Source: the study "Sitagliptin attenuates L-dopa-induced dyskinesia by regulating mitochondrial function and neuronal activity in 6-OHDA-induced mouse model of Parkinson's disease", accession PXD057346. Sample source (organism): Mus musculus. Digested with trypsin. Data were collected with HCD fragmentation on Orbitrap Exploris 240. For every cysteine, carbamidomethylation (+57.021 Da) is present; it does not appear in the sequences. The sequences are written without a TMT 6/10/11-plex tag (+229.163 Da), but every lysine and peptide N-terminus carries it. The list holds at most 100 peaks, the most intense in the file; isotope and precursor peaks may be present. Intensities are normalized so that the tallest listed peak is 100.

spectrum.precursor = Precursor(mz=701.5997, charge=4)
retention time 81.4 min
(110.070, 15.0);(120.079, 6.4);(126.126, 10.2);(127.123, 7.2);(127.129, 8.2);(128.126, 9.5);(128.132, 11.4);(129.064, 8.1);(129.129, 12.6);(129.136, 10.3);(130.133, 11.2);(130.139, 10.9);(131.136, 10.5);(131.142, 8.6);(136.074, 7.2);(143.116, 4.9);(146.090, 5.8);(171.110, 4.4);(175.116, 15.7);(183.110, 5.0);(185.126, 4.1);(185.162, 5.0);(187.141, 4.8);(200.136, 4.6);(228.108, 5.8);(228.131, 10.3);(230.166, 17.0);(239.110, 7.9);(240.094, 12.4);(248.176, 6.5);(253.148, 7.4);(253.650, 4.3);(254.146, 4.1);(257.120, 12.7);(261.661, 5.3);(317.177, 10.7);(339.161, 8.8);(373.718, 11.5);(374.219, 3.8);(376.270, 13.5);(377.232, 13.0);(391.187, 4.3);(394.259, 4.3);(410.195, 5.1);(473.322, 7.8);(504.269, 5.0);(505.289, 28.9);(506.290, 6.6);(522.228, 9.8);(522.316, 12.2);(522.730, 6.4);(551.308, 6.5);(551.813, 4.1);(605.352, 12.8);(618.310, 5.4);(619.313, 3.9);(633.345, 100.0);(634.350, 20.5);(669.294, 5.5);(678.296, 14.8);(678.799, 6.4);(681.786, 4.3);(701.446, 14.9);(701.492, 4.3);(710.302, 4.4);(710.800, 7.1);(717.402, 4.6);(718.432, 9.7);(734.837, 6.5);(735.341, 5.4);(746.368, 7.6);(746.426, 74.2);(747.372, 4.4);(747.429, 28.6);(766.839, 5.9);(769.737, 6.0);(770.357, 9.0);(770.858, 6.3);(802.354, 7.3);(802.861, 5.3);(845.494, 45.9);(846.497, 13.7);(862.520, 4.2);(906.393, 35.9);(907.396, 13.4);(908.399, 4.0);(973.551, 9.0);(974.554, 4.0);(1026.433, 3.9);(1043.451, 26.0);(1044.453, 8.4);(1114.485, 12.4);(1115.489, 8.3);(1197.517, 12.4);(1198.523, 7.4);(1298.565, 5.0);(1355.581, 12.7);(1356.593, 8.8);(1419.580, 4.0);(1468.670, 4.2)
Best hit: FQQLVQQVALGTM(+15.99)AHCQNLTDR - 0.99
Modified residues: oxidation on M13
Molecular formula: C116[13C]4H196N35[15N]O37S2
Explained intensity: 80%
From protein: Elongation factor Ts, mitochondrial (Tsfm, Q9CZR8)
Residues: 133-154
Observed mass: 2802.370 Da
Peak labels:
175.12: y1
391.19: y3
504.27: y4
618.31: y5
746.37: y6
906.39: y7
1043.45: y8
522.23: y8(2+)
1114.49: y9
681.79: y11(2+)
1419.58: y12
710.30: y12(2+)
766.84: y13(2+)
802.35: y14(2+)
377.23: b1
505.29: b2
633.35: b3
746.43: b4
845.49: b5
973.55: b6
1026.43: y8-17
1197.52: y10-64
1298.57: y11-64
1355.58: y12-64
678.30: y12-64(2+)
1468.67: y13-64
734.84: y13-64(2+)
770.36: y14-64(2+)
605.35: a3
718.43: a4
143.12: internal VA-28
171.11: internal VA
185.13: internal AL
200.14: internal VQ-28
228.13: internal VQ
257.12: internal QQ
110.07: imm(H)
120.08: imm(F)
230.17: cleaved tag
126.13: reporter
127.12: reporter
127.13: reporter
128.13: reporter
128.13: reporter
129.13: reporter
129.14: reporter
130.13: reporter
130.14: reporter
131.14: reporter
131.14: reporter
506.29: b2 M+1
522.73: y8(2+) M+1
619.31: y5 M+1
634.35: b3 M+1
678.80: y12-64(2+) M+1
710.80: y12(2+) M+1
735.34: y13-64(2+) M+1
747.37: y6 M+1
747.43: b4 M+1
770.86: y14-64(2+) M+1
802.86: y14(2+) M+1
846.50: b5 M+1
907.40: y7 M+1
908.40: y7 M+2
974.55: b6 M+1
1044.45: y8 M+1
1115.49: y9 M+1
1198.52: y10-64 M+1
1356.59: y12-64 M+1